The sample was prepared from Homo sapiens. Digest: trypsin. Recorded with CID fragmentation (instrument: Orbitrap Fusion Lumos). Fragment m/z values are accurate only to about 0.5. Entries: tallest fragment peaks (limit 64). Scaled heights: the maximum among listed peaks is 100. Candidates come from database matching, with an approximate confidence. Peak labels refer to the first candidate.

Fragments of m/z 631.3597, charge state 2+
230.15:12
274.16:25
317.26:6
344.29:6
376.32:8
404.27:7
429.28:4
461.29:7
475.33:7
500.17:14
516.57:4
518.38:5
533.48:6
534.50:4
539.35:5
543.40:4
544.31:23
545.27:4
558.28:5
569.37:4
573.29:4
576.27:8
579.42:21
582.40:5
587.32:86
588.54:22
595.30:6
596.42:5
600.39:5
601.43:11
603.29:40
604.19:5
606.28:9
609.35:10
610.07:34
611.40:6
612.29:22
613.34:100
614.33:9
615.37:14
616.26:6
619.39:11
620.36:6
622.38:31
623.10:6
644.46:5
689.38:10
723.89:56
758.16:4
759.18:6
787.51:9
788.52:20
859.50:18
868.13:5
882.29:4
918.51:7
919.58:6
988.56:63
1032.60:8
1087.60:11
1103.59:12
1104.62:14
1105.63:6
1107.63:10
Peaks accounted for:
| m/z | ion |
|---|---|
| 274.16 | y2 +VR |
| 573.29 | y5 +VAE |
| 787.51 | y7 +TL |
| 918.51 | y8 +M |
| 344.29 | b1 +[TMT6plex]-N |
| 475.33 | b2 +M |
| 576.27 | b3 +T |
| 689.38 | b4 +L |
| 788.52 | b5 +V |
| 859.50 | b6 +A |
| 988.56 | b7 +E |
| 1087.60 | b8 +V |
| 558.28 | b3-H2O |
| 622.38 | prec-H2O 2+ |
Peptide candidates:
#1 [TMT6plex]-NMTLVAEVR	99%
Mods: a TMT 6/10/11-plex tag on the N-terminus
Precursor error: -1.1 ppm
Intensity explained: 24%
Bonds covered: 8 of 8
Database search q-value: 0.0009
Source protein: ATP-dependent RNA helicase DHX33 (DHX33, Q9H6R0)
Protein's organism: Homo sapiens
Order not shown by the fragments: none